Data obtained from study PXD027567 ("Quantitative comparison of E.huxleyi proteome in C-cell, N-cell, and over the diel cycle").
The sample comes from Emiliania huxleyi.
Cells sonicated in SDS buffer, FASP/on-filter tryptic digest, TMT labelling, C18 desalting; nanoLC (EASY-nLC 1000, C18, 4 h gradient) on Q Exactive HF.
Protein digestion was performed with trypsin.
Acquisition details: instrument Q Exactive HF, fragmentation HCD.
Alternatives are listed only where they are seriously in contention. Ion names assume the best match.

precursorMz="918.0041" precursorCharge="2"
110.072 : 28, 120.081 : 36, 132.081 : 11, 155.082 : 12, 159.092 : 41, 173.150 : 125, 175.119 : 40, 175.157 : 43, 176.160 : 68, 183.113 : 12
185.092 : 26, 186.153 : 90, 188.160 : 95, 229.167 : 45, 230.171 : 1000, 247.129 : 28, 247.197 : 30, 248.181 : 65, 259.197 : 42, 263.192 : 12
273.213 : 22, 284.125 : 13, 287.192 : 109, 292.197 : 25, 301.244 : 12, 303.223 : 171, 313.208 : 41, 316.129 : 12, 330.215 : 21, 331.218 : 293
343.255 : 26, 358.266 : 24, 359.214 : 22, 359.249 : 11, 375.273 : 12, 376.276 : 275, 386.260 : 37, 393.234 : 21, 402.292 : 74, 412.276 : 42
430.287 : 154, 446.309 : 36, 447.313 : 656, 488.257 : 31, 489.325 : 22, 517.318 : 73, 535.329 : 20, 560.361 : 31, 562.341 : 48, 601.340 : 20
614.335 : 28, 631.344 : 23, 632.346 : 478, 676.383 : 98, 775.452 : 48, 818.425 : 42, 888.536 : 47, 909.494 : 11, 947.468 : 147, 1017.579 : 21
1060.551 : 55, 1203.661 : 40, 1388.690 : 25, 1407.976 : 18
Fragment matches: 230.171 intact tag | 447.313 y2 | 632.346 b4 | 331.218 b1 | 376.276 y1 | 303.223 a1 | 430.287 b2 | 947.468 b6 | 676.383 y4 | 402.292 a2 | 517.318 b3 | 1060.551 b7 | 562.341 y3 | 775.452 y5 | 888.536 y6 | 412.276 b2-H2O | 818.425 b5 | 159.092 W immonium | 1203.661 y8 | 614.335 b4-H2O | 1388.690 b10 | 358.266 y1-H2O | 489.325 a3 | 1017.579 y7 | 316.129 internal WE | 909.494 parent-NH3 2+ | 359.249 y1-NH3
Candidate: (tmt)-TVSDWELVNDAK(tmt)
Conf.: 99%
Other candidates: none
PTMs: a TMT 6/10/11-plex tag on the N-terminus and a TMT 6/10/11-plex tag on K12
Calculated mass: 1833.9878 Da
Protein match: Histidine kinase/HSP90-like ATPase domain-containing protein (EMIHUDRAFT_449776, R1D521)
Organism: Emiliania huxleyi
Observed mass: 1833.994 Da